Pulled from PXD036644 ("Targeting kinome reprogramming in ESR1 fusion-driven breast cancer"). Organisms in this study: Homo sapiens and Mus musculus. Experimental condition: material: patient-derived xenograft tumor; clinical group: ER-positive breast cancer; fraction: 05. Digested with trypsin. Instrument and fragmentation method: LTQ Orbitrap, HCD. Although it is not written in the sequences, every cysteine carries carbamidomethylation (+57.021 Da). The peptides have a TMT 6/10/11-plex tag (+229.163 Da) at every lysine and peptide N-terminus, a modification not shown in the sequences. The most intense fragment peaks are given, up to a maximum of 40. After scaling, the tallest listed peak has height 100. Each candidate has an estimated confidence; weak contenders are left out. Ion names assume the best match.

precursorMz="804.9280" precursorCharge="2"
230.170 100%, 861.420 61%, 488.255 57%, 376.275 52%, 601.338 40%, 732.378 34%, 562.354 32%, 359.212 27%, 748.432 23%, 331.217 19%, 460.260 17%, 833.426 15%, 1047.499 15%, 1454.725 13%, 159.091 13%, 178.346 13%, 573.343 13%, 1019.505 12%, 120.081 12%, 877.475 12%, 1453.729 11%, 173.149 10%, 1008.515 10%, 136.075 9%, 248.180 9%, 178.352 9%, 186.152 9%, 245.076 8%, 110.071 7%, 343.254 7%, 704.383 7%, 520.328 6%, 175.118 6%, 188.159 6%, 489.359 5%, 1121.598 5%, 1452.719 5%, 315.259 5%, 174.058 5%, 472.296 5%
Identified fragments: 376.28 y1 | 562.35 y2 | 748.43 y3 | 877.48 y4 | 1008.52 y5 | 1121.60 y6 | 359.21 b1 | 488.26 b2 | 601.34 b3 | 732.38 b4 | 861.42 b5 | 1047.50 b6 | 331.22 a1 | 460.26 a2 | 573.34 a3 | 704.38 a4 | 833.43 a5 | 1019.51 a6 | 159.09 W immonium | 230.17 cleaved tag
Best match: EELMEWWK (confident, 99%)
Modified residues: only the fixed ones | Molecular formula: C70[13C]8H115N13[15N]2O19S | Calculated mass: 1607.8423 Da | Mass error: -0.6 ppm | Share of listed intensity explained: 78% | Backbone bonds with an ion: 7 of 7 | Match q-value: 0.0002